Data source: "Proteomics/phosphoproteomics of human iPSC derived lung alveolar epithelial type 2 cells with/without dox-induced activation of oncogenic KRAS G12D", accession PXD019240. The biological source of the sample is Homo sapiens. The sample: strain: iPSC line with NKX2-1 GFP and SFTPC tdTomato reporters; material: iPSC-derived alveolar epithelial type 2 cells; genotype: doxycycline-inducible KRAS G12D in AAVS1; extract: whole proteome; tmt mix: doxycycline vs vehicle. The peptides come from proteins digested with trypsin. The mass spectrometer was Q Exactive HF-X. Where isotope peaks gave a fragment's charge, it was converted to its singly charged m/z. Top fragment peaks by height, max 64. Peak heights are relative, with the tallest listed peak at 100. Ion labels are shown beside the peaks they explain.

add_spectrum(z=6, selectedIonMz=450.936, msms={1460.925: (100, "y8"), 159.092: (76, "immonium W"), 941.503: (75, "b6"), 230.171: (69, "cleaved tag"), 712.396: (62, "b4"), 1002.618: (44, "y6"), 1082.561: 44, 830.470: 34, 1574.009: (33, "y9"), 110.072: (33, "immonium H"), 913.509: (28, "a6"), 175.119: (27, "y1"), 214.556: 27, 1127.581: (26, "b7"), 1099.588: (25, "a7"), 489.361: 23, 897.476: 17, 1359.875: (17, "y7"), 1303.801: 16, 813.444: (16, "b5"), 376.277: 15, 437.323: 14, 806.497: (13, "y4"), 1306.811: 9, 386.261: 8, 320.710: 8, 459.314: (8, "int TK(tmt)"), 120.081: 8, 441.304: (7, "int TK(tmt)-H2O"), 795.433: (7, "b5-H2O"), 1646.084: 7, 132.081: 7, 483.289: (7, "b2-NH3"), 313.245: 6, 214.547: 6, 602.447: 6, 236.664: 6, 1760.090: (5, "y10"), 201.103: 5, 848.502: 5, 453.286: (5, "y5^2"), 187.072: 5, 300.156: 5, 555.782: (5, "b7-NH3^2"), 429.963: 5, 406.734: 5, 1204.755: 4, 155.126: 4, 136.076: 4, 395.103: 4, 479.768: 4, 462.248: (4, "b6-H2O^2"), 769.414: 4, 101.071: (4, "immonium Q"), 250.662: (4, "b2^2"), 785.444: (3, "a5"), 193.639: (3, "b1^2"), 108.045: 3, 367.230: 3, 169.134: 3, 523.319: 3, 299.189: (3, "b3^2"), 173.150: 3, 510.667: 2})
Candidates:
  (tmt)-RNPDTQWITK(tmt)PVHK(tmt)HR, 99%
Chemical formula: C113[13C]12H201N34[15N]3O29 | Theoretical neutral mass: 2699.5705 Da | Bond coverage: 13 of 15 | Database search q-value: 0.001 | Protein match: Large ribosomal subunit protein eL15 (RPL15, P61313) | Taxon: Homo sapiens